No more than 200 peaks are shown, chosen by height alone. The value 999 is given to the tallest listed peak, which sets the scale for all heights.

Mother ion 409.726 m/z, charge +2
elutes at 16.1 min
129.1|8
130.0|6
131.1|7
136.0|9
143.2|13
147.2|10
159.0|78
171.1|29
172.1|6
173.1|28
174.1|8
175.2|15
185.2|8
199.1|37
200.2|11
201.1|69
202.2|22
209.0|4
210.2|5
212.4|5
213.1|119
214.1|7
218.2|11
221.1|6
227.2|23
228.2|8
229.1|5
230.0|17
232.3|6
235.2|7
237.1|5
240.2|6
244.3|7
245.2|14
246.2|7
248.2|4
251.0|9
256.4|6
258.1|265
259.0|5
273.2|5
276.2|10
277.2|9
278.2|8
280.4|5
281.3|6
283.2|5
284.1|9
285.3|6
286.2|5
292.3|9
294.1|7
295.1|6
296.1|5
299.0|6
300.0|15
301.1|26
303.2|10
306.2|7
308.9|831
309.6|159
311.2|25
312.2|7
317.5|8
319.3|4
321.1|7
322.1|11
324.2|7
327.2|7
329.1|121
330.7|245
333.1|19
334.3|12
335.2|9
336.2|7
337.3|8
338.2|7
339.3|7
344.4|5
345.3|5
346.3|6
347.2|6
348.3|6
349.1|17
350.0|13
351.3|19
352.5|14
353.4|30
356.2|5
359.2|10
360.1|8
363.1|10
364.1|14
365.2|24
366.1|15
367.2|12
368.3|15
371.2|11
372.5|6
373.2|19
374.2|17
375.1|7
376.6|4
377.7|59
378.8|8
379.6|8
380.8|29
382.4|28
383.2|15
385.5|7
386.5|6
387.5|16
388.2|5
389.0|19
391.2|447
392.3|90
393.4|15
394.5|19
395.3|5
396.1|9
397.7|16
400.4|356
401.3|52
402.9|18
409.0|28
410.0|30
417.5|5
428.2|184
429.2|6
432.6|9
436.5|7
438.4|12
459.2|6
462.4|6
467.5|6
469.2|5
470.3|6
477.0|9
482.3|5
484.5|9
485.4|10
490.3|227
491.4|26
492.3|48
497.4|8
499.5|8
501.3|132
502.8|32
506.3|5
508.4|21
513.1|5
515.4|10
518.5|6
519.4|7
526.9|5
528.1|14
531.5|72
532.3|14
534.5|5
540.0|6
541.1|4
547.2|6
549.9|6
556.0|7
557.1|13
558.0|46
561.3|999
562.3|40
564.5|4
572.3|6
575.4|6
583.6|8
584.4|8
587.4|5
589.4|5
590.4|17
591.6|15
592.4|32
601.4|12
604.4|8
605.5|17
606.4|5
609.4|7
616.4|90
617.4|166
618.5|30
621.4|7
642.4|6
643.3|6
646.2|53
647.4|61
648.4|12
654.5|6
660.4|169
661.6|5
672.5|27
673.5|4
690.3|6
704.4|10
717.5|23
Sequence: TGVAVPM[+15.9949]K
Probability: 99%
Modifications: oxidation on M7 | Monoisotopic mass: 817.4368 Da | Explained intensity: 48% | Cleavages seen: 6 of 7 | Precursor neutral mass: 817.437 Da
Fragment annotation: 391.2 [y3], 490.3 [y4], 561.3 [y5], 660.4 [y6], 330.7 [y6++], 717.5 [y7], 159.0 [b2], 258.1 [b3], 329.1 [b4], 428.2 [b5], 672.5 [b7], 311.2 [b4-H2O], 301.1 [a4], 400.4 [p-H2O++], 392.3 [y3 iso1], 429.2 [b5 iso1], 491.4 [y4 iso1], 562.3 [y5 iso1], 661.6 [y6 iso1], 673.5 [b7 iso1]

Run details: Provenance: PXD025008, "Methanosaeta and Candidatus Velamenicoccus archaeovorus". Conditions of this sample: run type: fraction series; organism: Methanosaeta and Candidatus Velamenicoccus archaeovorus (enrichment culture); material: cells; medium: methanogenic medium with limonene as carbon source; fraction: gel slice 01. The peptides come from proteins digested with trypsin. These are CID spectra acquired on LTQ Orbitrap Velos. Fragment m/z values are accurate only to about 0.5.